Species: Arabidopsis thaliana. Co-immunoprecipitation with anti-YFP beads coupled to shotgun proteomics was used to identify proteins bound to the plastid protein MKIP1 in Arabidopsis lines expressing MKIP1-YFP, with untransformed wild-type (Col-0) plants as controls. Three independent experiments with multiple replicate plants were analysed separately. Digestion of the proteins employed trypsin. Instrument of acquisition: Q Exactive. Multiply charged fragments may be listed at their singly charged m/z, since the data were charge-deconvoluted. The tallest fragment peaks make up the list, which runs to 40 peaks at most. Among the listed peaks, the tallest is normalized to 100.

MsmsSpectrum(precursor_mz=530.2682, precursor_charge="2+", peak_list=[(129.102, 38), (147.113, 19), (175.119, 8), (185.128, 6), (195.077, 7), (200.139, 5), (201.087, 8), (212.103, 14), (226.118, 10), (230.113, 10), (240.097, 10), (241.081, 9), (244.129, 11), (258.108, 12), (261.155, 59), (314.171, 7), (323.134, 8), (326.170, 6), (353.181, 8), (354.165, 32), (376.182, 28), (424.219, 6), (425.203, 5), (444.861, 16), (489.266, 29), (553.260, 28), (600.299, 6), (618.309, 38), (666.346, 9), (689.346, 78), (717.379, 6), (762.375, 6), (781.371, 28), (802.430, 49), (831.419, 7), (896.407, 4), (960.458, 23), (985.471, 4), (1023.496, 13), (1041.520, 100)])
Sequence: QELAEIDNK, high, 99%
Molecular formula: C44H74N12O18
Calculated mass: 1058.5244 Da
Precursor error: -2.4 ppm
Matched intensity: 69%
Backbone bonds with an ion: 7 of 8
Residues the ladder does not order: Q1-E2
Identified fragments: 129.102 -> y1-18, 147.113 -> y1, 185.128 -> internal LA, 201.087 -> internal AE, 230.113 -> a2, 240.097 -> b2-18, 241.081 -> b2-17, 244.129 -> y2-17, 258.108 -> b2, 261.155 -> y2, 314.171 -> internal ELA, 353.181 -> b3-18, 354.165 -> b3-17, 376.182 -> y3, 424.219 -> b4-18, 425.203 -> b4-17, 489.266 -> y4, 553.260 -> b5-18, 600.299 -> y5-18, 618.309 -> y5, 666.346 -> b6-18, 689.346 -> y6, 781.371 -> b7-18, 802.430 -> y7, 896.407 -> b8-17